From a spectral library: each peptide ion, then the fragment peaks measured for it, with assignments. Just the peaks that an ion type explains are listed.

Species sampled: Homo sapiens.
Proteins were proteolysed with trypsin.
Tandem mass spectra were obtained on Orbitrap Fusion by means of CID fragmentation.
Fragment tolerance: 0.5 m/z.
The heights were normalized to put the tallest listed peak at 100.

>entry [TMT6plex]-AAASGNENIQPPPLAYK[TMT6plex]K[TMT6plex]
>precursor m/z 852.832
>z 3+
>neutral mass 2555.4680
mz	Rel. Int.	label
529.3	6	b9++
638.0	10	y7++
686.5	100	y8++
701.3	3	b6+
750.6	5	y9++
812.2	3	b7-H2O+
830.1	9	b7+
831.3	11	b15++
944.2	9	b8+
967.4	3	y4+
1057.4	12	b9+ or y15++
1091.0	3	b17++
1177.4	3	y6+
1185.3	29	b10+
1186.4	12	b10+ M+1
1274.5	9	y7+
1275.5	5	y7+ M+1
1371.8	21	y8+
1372.7	8	y8+ M+1
Match probability: 0.99

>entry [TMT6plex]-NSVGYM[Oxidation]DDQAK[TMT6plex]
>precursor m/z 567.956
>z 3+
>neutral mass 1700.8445
mz	Rel. Int.	label
376.3	71	y1+
377.3	11	y1+ M+1
447.3	55	y2+
448.3	16	y2+ M+1
449.5	32	b6++
498.0	7	b7-H2O++
507.1	11	b7++
530.4	22	b3+
549.5	11	y7-H2O++
562.0	11	prec-H2O+++
575.4	9	y3+
587.3	10	b4+
619.2	8	b9-H2O++
628.3	21	b9++
663.9	100	b10++
750.3	17	b5+
897.3	8	b6+
Match probability: 0.99

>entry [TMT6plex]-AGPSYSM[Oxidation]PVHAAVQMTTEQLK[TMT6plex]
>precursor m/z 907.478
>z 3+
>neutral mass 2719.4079
mz	Rel. Int.	label
376.3	67	y1+
600.4	75	y3-NH3+
637.1	55	b10++
672.4	59	b11++
707.9	99	b12++
757.4	100	b13++
847.4	52	y5+
948.3	53	y6+
1116.5	79	b19++
1135.4	44	b9+
Match probability: 0.99